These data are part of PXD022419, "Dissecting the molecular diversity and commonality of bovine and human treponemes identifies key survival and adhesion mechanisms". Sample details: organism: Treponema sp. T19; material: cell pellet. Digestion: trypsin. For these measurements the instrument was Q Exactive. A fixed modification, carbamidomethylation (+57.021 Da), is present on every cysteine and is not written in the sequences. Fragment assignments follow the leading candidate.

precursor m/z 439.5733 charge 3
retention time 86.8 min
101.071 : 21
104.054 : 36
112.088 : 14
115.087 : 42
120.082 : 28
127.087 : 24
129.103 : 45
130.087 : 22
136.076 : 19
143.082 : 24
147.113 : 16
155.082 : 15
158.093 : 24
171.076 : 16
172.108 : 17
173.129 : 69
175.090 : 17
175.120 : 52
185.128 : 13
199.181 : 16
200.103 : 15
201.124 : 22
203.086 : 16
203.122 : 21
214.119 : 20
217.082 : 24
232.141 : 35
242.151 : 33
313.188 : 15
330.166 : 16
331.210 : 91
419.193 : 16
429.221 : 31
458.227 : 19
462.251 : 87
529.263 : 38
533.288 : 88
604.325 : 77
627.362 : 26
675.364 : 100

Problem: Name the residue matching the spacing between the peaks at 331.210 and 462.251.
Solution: Spacing 131.041 -> methionine (M), residue mass 131.040.

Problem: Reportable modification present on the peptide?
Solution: None to report.

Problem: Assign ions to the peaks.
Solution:
ion	m/z
y1 +R	175.120
y2 +G	232.141
y3 +V	331.210
y4 +M	462.251
y5 +A	533.288
y6 +A	604.325
y7 +A	675.364
b2 +TD	217.082
b3 +I	330.166
b4 +Q	458.227
b5 +A	529.263
y1-NH3	158.093
int(AA-CO)	115.087
int(AA)	143.082
int(QA-CO)	172.108
int(AM-CO)	175.090
int(AI)	185.128
int(QA)	200.103
int(AM)	203.086
int(AAA)	214.119
int(IQ)	242.151
int(IQA)	313.188
Imm-Q	101.071
Imm-M	104.054
Imm-R-NH3	112.088

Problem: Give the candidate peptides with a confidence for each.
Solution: TDIQAIAAAMVGR (confidence 0.99)

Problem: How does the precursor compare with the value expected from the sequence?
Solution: The calculated value is m/z 439.5712, and the resulting error is +4.7 ppm.

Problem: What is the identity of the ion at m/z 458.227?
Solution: m/z 458.227: b4, the first 4 residues (TDIQ), charge 1+.

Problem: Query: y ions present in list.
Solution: y1, y2, y3, y4, y5, y6 and y7.